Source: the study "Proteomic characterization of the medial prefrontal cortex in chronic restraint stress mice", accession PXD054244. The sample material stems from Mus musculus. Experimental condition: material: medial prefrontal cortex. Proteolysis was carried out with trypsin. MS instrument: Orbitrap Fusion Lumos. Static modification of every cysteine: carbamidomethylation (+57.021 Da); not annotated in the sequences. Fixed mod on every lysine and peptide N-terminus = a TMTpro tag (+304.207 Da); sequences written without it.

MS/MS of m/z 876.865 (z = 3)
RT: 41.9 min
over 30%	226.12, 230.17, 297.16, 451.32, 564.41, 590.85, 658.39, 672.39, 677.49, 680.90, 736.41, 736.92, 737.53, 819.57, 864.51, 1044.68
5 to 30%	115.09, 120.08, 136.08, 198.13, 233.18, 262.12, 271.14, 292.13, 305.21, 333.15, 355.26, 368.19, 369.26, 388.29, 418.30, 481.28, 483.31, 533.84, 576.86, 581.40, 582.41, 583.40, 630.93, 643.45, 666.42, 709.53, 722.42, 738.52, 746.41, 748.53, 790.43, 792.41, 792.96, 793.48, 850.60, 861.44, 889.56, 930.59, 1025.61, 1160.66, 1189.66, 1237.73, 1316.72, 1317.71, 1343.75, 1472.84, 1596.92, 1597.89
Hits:
#1 KPMTNYQIPQAALLK	high, 99%
Modifications: only the fixed ones | Monoisotopic mass: 2627.5655 Da | Bonds covered: 12 of 14 | From protein: Vacuolar protein sorting-associated protein 52 homolog (Vps52, Q8C754) | Protein positions: 251-265 | Taxon: Mus musculus | Precursor neutral mass: 2627.573 Da | Order not shown by the fragments: P2-M3, P9-Q10
What each peak is:
| m/z | ion |
|---|---|
| 136.08 | imm Y |
| 271.14 | internal QAA |
| 297.16 | internal PQA |
| 305.21 | intact tag |
| 368.19 | internal PQAA |
| 369.26 | b1++ |
| 451.32 | y1+ |
| 481.28 | internal PQAAL |
| 483.31 | b3++ |
| 533.84 | b4++ |
| 564.41 | y2+ |
| 590.85 | b5++ |
| 672.39 | b6++ |
| 677.49 | y3+ |
| 709.53 | a1+ |
| 736.41 | b7++ |
| 736.92 | b7++ isotope |
| 748.53 | y4+ |
| 792.96 | b8++ |
| 819.57 | y5+ |
| 930.59 | y6-NH3+ |
| 1044.68 | y7+ |